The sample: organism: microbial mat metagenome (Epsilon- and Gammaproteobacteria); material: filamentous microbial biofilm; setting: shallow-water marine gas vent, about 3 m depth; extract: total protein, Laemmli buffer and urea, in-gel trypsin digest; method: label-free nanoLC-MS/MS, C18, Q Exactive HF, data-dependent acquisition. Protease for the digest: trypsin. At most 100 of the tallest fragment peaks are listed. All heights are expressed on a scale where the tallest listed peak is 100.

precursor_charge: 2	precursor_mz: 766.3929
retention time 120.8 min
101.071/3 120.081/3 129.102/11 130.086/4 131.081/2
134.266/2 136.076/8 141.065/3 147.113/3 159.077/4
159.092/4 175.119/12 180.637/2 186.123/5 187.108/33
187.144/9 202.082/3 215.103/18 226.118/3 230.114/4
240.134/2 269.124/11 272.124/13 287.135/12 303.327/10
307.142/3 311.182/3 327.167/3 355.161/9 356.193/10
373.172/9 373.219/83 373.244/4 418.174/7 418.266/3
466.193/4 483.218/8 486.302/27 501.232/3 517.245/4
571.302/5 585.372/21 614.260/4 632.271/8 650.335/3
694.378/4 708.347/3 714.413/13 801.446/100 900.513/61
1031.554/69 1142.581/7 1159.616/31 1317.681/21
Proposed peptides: {"DVGTQMVSEVIPTR": "almost certain"}
Modified residues: none
Calculated mass: 1530.7712 Da
Matched intensity: 86%
Observed mass: 1530.771 Da
Order taken from the database: D1-V2, P12-T13
Peak annotations: Q immonium 101.071, internal GT-CO 131.081, internal GT-H2O 141.065, internal GT 159.077, y_1 175.119, a_2 187.108, b_2 215.103, internal TQ 230.114, internal GTQ-H2O 269.124, b_3 272.124, internal GTQ 287.135, b_4-H2O 355.161, y_3-NH3 356.193, b_4 373.172, y_3 373.219, internal GTQM 418.174, b_5-H2O 483.218, y_4 486.302, b_5 501.232, y_10-H2O 2+ 571.302, y_5 585.372, b_6-H2O 614.260, b_6 632.271, y_12-H2O 2+ 650.335, y_6 714.413, y_7 801.446, y_8 900.513, y_9 1031.554, y_10-NH3 1142.581, y_10 1159.616, y_12 1317.681